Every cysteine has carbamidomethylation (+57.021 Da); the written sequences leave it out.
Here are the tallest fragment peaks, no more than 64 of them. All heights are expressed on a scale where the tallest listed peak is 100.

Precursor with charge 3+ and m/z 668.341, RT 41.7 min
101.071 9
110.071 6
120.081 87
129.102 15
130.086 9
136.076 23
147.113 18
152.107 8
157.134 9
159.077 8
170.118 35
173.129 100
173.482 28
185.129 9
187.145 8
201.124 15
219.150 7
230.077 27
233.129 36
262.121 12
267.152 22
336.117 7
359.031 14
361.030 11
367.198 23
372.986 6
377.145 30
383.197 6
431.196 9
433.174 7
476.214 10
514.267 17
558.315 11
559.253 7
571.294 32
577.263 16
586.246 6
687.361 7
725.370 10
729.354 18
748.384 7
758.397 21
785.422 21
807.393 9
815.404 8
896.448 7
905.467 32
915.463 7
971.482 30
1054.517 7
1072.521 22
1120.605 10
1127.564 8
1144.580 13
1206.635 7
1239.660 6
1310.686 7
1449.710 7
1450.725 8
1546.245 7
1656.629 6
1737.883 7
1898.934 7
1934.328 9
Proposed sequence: TVDNFVALATGEK[hydroxyisobutyryl]GFGYK
Confidence in the match: very likely, 90%
Modifications: hydroxyisobutyrylation on K13
Calculated mass: 2002.0048 Da
Bonds covered: 8 of 17
From protein: Peptidyl-prolyl cis-trans isomerase B (Ppib, P24369)
Position in protein: 72-89
Species: Mus musculus
Measured neutral mass: 2002.001 Da
Order not shown by the fragments: T1-V2, D3-F5, V6-T10, G11-E12, G16-Y17
Fragment matches: 147.113 = y1; 367.198 = y3; 514.267 = y4; 571.294 = y5; 785.422 = y6; 971.482 = y8; 201.124 = b2; 577.263 = b5; 129.102 = y1-H2O; 130.086 = y1-NH3; 896.448 = y7-H2O; 1054.517 = y9-H2O; 559.253 = b5-H2O; 729.354 = b7-H2O; 173.129 = a2; 157.134 = internal AL-CO; 159.077 = internal TG; 185.129 = internal AL; 230.077 = internal DN; 262.121 = internal NF; 377.145 = internal DNF; 476.214 = internal VDNF; 120.081 = F immonium; 136.076 = Y immonium

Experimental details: Organism(s): Mus musculus. enzyme=trypsin. Acquisition: HCD on Q Exactive Plus.